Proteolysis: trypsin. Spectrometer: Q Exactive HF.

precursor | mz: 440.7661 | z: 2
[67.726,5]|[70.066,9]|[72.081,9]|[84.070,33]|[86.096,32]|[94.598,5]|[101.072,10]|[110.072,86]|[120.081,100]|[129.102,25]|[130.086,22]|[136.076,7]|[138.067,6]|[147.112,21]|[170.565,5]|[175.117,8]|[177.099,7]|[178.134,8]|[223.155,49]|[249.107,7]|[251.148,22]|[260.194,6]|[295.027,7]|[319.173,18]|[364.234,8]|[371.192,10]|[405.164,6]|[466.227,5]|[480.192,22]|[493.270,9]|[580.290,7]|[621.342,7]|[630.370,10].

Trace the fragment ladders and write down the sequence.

The precursor ion at m/z 440.7661 carries charge 2+, so its neutral mass is 879.518 Da.

y ladder, starting at 19.018 for water plus a proton, read from the C-terminus:
y1 147.112: +128.094 = K
y2 260.194: +113.082 = L/I
y? 630.370: +370.176 = a gap, left open
MH+ exceeds the last y ion by 250.15, corresponding to maybe H + L/I; order not shown

b series | from N-terminus | start H+ (1.007):
b2 251.148: +250.141 = maybe H + L/I; order not shown
b3 364.234: +113.086 = L/I
b4 493.270: +129.036 = E
b5 621.342: +128.072 = Q
Between the last b ion and the whole peptide (MH+ - H2O): 241.17 = maybe K + L/I; order not shown

Partial sequence: <250.141>LEQLK. Any L could be I.

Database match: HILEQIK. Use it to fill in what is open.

250.141: HI, 250.143 by calculation
The peptide's calculated mass is 879.518 Da.

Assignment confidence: 0.99
Identified fragments: [(86.096, "imm(L/I)"), (110.072, "imm(H)"), (129.102, "y1-H2O"), (130.086, "y1-NH3"), (147.112, "y1"), (223.155, "a2"), (251.148, "b2"), (260.194, "y2"), (364.234, "b3"), (371.192, "LEQ internal"), (493.270, "b4"), (621.342, "b5"), (630.370, "y5")]